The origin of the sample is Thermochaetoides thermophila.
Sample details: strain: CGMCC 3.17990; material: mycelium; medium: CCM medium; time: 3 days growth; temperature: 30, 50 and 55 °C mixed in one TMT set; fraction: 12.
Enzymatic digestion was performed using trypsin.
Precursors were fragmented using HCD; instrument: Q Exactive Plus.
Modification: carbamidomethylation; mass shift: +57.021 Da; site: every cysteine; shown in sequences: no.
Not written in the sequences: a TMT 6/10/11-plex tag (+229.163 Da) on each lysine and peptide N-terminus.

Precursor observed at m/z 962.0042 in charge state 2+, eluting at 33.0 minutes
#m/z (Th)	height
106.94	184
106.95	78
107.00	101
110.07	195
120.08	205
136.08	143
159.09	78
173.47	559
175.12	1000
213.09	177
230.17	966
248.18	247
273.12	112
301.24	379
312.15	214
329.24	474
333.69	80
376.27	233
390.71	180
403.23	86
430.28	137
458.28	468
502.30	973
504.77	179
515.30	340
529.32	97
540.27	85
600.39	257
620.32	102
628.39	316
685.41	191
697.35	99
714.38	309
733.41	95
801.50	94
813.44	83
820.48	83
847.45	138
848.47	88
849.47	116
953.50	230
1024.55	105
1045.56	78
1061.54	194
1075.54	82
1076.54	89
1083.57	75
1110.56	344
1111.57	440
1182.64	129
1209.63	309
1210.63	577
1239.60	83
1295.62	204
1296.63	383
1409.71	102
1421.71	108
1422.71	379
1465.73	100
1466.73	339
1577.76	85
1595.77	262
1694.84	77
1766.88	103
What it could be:
#1 VEGIGYDFVPDVLDR | 99%
PTMs: only the fixed ones
Formula: C85[13C]4H136N19[15N]O27
Error: -2.6 ppm
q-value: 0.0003
Protein: Cystathionine beta-synthase (CTHT_0022050, G0S402)
Position in protein: 249-263
Species: Chaetomium thermophilum
Precursor neutral mass: 1921.994 Da
Order not shown by the fragments: D7-F8, P10-D11, L13-D14
Explained peaks:
m/z 175.12: y1
m/z 403.23: y3
m/z 502.30: y4
m/z 714.38: y6
m/z 813.44: y7
m/z 1075.54: y9
m/z 1295.62: y11
m/z 1465.73: y13
m/z 329.24: b1
m/z 458.28: b2
m/z 515.30: b3
m/z 628.39: b4
m/z 685.41: b5
m/z 848.47: b6
m/z 1110.56: b8
m/z 1209.63: b9
m/z 1421.71: b11
m/z 273.12: y2-NH3
m/z 697.35: y6-NH3
m/z 301.24: a1
m/z 430.28: a2
m/z 600.39: a4
m/z 820.48: a6
m/z 953.50: prec-NH3²⁺
m/z 213.09: internal PD
m/z 312.15: internal VPD
m/z 540.27: internal PDVLD
m/z 120.08: imm(F)
m/z 136.08: imm(Y)
m/z 230.17: tag ion
m/z 1076.54: y9+i
m/z 1111.57: b8+i